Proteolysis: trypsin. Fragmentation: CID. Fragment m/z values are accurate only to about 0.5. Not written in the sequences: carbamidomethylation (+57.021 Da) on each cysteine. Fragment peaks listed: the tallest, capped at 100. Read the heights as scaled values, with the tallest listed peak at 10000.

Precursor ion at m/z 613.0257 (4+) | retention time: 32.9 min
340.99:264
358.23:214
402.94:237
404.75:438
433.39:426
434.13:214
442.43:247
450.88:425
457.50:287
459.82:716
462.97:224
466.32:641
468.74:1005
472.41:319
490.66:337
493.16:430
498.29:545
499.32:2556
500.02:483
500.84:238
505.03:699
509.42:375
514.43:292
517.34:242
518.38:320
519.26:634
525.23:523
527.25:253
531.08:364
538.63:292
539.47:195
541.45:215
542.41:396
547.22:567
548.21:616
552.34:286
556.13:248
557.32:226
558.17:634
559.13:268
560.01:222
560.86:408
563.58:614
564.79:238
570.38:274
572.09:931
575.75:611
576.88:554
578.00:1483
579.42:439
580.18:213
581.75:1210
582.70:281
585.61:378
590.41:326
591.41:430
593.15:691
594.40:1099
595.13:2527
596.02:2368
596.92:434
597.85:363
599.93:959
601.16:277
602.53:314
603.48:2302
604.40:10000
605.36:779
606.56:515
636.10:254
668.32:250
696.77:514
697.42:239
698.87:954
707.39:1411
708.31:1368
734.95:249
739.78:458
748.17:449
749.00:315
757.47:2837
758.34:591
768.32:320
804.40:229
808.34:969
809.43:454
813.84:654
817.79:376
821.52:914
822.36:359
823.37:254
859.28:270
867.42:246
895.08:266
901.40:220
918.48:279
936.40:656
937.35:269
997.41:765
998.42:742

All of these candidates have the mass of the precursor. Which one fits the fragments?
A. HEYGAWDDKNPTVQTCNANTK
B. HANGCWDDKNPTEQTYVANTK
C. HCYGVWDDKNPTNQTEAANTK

Choose A, HEYGAWDDKNPTVQTCNANTK. Per candidate, the matched b and y ions number 20 for A, 17 for B and 12 for C.

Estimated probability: 99%
Peak assignments: y8++ = 468.74 | y5 = 547.22 | b5 = 558.17 | b5 isotope = 559.13 | b15+++ = 581.75 | b10-H2O++ = 599.93 | b12-H2O++ = 698.87 | y6 = 707.39 | b13++ = 757.47 | y7 = 808.34 | y7 isotope = 809.43 | b14++ = 821.52 | b7 = 859.28 | y8 = 936.40 | y8 isotope = 937.35